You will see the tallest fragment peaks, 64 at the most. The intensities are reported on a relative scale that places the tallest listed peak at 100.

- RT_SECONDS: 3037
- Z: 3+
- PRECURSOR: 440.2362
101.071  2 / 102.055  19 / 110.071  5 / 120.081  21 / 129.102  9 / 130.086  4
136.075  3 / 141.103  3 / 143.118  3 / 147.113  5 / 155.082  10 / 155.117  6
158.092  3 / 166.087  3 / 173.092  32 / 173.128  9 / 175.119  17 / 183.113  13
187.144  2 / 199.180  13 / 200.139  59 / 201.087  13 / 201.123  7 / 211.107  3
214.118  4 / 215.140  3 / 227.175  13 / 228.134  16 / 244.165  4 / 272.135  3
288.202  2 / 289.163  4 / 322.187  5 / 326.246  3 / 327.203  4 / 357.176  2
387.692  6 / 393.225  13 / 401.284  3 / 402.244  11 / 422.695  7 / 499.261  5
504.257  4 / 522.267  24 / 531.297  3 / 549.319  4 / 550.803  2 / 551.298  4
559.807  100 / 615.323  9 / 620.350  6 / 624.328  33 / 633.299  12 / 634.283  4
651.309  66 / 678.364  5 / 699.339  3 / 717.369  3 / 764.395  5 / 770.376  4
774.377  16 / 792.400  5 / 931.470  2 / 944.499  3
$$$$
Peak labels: y1 +R = 175.119; y2 +N = 289.163; y3 +L = 402.244; y4 +F = 549.319; y5 +A = 620.350; y7 +GD = 792.400; y9²⁺ +LR = 531.297; y10²⁺ +G = 559.807; y11²⁺ +E = 624.328; b2 +AE = 201.087; b7 = 699.339; b8 +A = 770.376; y1-NH3 = 158.092; y2-NH3 = 272.135; y6-H2O = 717.369; y7-H2O²⁺ = 387.692; y8-NH3 = 931.470; y10-H2O²⁺ = 550.803; y10-NH3²⁺ = 551.298; y11-H2O²⁺ = 615.323; a2 = 173.092; imm E = 102.055; imm F = 120.081
Ranking: {"AEGLRGDAFLNR": 0.90}
Formula: C56H91N19O18
Precursor mass error: +5.9 ppm
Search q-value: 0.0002
Likely co-fragmented peptide: NLEEAFR, 2+, precursor 439.72. Ions: b2 = 228.134; y2 = 322.187; b3 = 357.176; y3 = 393.225; y4 = 522.267; y5 = 651.309; y6 = 764.395

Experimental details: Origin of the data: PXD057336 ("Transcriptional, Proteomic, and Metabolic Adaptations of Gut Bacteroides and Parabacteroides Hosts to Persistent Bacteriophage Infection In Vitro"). Protein digestion was performed with trypsin. Which instrument and fragmentation? Orbitrap Exploris 480 and HCD.